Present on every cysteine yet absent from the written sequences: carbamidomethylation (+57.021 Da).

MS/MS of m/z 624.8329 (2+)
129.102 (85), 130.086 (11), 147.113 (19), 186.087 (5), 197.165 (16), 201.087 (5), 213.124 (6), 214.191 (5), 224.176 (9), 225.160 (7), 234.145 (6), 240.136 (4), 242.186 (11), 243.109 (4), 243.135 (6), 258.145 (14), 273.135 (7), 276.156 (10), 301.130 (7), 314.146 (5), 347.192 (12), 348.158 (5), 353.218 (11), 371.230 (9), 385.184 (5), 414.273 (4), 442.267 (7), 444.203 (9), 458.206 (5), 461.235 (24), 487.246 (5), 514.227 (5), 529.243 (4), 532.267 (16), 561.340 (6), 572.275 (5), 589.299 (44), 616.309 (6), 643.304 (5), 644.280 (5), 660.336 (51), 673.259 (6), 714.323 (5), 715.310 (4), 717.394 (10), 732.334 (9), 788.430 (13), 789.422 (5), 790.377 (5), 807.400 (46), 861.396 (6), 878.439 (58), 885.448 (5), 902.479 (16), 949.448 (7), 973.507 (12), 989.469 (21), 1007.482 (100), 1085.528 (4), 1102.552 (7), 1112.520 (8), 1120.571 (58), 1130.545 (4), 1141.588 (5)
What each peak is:
y_1 +K 147.11
y_2 +E 276.16
y_3 +A 347.19
y_4 +N 461.24
y_5 +A 532.27
y_6 +G 589.30
y_7 +A 660.34
y_8 +F 807.40
y_9 +A 878.44
y_10 +E 1007.48
y_11 +L 1120.57
b_2 +KL 242.19
b_3 +E 371.23
b_4 +A 442.27
b_7 +FAG 717.39
b_8 +A 788.43
b_9 +N 902.48
b_10 +A 973.51
b_11 +E 1102.55
y_1-H2O 129.10
y_1-NH3 130.09
y_2-H2O 258.15
y_6-NH3 572.28
y_7-NH3 643.30
y_8-NH3 790.38
y_10-H2O 989.47
b_2-H2O 224.18
b_2-NH3 225.16
b_3-H2O 353.22
b_9-NH3 885.45
b_11-NH3 1085.53
a_2 214.19
a_4 414.27
int AN 186.09
int EA 201.09
int GAN 243.11
int LE 243.14
int AGAN 314.15
int EAF 348.16
Best match: KLEAFAGANAEK (99%)
Calculated mass: 1247.6510 Da; Intensity explained: 83%; Bond coverage: 11 of 11; From protein: Thioredoxin (g.9390, A0A1B6GKE4)

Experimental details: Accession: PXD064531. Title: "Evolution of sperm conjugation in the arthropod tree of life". Experimental condition: organism: Cuerna striata; material: spermatostyles (pooled from several males); extract: SDS-PAGE gel slice, in-gel tryptic digest; fraction: gel slice 4. Proteins were subjected to digestion with trypsin. Data acquired on Orbitrap Fusion Lumos.